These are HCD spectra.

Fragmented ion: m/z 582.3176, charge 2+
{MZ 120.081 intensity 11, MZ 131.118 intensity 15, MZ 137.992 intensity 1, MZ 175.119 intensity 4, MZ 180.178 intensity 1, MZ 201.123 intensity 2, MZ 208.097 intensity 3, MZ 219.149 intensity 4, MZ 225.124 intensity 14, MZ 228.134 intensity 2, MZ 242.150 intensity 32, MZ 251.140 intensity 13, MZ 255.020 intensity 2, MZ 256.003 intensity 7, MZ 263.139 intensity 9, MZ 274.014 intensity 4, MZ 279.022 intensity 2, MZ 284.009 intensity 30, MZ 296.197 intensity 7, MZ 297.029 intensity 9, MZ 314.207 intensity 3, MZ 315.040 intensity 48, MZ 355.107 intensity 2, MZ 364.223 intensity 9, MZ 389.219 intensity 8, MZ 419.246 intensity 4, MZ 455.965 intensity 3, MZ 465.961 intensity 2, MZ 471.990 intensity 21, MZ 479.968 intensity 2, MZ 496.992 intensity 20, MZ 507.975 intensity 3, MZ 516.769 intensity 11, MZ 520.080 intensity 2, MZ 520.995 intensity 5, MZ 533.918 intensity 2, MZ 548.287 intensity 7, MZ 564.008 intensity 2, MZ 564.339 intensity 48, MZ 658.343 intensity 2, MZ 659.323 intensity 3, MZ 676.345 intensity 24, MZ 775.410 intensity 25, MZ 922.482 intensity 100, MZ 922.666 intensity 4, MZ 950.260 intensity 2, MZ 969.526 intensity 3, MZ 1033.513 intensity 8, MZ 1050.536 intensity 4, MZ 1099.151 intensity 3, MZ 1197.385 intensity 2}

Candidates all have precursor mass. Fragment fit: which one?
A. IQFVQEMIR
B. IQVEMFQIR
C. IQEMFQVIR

Selected: A, IQFVQEMIR.

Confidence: confident
What each peak is:
imm F: 120.08
y1: 175.12
b2-NH3: 225.12
internal-VQ: 228.13
b2: 242.15
b3: 389.22
y3: 419.25
y8-H2O 2+: 516.77
y4: 548.29
y5-NH3: 659.32
y5: 676.35
y6: 775.41
y7: 922.48
y8-NH3: 1033.51
y8: 1050.54